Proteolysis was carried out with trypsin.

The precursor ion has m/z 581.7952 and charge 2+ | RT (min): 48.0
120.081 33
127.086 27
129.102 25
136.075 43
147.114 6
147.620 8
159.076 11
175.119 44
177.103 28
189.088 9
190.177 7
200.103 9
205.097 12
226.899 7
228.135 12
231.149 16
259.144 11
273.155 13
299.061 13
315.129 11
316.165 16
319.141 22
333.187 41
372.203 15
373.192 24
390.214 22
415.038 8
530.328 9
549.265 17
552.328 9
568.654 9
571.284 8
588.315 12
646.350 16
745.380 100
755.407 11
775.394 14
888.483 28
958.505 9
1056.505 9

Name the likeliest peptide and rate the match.
1. GFGGVPVTDTGR - 95%

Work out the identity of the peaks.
[(175.119, "y1"), (333.187, "y3"), (549.265, "y5"), (745.380, "y7"), (373.192, "y7++"), (958.505, "y10"), (205.097, "b2"), (319.141, "b4"), (316.165, "y3-NH3"), (177.103, "a2"), (159.076, "int(TG)"), (120.081, "Imm-F")]